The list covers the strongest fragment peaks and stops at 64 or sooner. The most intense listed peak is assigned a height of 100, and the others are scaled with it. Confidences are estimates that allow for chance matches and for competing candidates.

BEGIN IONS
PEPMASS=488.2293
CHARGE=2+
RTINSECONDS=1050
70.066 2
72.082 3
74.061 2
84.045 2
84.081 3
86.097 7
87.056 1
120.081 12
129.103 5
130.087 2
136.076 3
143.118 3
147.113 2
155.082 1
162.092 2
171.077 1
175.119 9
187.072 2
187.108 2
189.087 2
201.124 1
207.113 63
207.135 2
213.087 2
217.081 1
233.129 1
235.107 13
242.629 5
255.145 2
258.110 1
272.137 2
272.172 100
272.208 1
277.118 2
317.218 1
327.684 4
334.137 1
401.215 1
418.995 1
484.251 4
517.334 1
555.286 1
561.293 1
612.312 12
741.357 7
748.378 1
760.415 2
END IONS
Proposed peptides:
1) SFEGAPDPR [99%]
PTMs: none
Chemical formula: C42H62N12O15
Intensity explained: 79%
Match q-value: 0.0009
Observed mass: 974.444 Da
Assigned peaks:
70.066 → imm(P)
84.045 → imm(E-H2O)
120.081 → imm(F)
175.119 → y1
187.072 → int. EG
207.113 → a2
213.087 → int. PD
235.107 → b2
242.629 → y4^2+
255.145 → y2-NH3
258.110 → int. EGA
272.172 → y2
277.118 → int. FE
484.251 → y4
555.286 → y5
612.312 → y6
741.357 → y7

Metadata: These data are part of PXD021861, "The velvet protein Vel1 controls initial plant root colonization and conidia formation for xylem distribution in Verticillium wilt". In terms of species, the sample is from Verticillium dahliae JR2. Sample conditions: strain: JR2; material: vegetative mycelium; medium: potato dextrose medium; time: 72 h growth; extract: GFP-Trap affinity pull-down eluate. Proteins were proteolysed with trypsin. Recorded with HCD fragmentation (instrument: Q Exactive HF).